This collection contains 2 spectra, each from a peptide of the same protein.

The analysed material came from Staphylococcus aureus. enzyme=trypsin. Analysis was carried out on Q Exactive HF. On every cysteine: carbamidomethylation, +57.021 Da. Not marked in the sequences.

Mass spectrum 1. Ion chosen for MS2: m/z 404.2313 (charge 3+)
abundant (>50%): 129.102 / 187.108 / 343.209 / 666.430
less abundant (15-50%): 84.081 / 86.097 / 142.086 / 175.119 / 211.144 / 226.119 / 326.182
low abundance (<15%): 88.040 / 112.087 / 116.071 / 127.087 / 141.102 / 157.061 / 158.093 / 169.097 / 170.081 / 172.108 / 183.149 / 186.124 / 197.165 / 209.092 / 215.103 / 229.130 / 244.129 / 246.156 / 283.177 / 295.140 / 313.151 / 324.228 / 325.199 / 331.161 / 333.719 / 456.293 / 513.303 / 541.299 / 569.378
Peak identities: 175.119 [y1], 246.156 [y2], 343.209 [y3], 172.108 [y3^2], 456.293 [y4], 569.378 [y5], 666.430 [y6], 333.719 [y6^2], 215.103 [b2], 158.093 [y1-NH3], 229.130 [y2-NH3], 325.199 [y3-H2O], 326.182 [y3-NH3], 88.040 [a1], 187.108 [a2], 141.102 [internal PA-CO], 169.097 [internal PA], 183.149 [internal PL-CO], 211.144 [internal PL], 244.129 [internal DK], 313.151 [internal SDK-H2O], 324.228 [internal PLI], 331.161 [internal SDK], 84.081 [immonium K-NH3], 86.097 [immonium L/I], 112.087 [immonium R-NH3]
Best match: DVSDKPLIPAR
ID confidence: 99%

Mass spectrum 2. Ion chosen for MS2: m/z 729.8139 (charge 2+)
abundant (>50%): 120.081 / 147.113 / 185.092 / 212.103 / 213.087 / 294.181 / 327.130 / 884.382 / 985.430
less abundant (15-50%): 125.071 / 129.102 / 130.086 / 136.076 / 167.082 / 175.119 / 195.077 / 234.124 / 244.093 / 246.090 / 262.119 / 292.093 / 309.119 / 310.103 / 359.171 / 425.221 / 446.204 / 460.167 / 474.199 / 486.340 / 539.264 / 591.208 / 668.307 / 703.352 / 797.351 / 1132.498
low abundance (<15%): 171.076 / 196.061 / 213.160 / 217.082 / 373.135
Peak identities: 147.113 [y1], 294.181 [y2], 425.221 [y3], 539.264 [y4], 668.307 [y5], 797.351 [y6], 884.382 [y7], 985.430 [y8], 1132.498 [y9], 213.087 [b2], 327.130 [b3], 474.199 [b4], 129.102 [y1-H2O], 130.086 [y1-NH3], 195.077 [b2-H2O], 309.119 [b3-H2O], 310.103 [b3-NH3], 185.092 [a2], 446.204 [a4], 212.103 [internal PN], 217.082 [internal SE], 234.124 [internal NF-CO], 244.093 [internal EN], 246.090 [internal NM], 262.119 [internal NF], 359.171 [internal PNF], 373.135 [internal EEN], 460.167 [internal SEEN], 120.081 [immonium F]
Best match: DPNFTSEENMFK
ID confidence: 99%

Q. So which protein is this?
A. Probable quinol oxidase subunit 2 (qoxA, Q99V36).

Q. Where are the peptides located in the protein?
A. DPNFTSEENMFK (285-296), DVSDKPLIPAR (297-307).

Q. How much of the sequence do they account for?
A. 23 out of 366 residues (6%).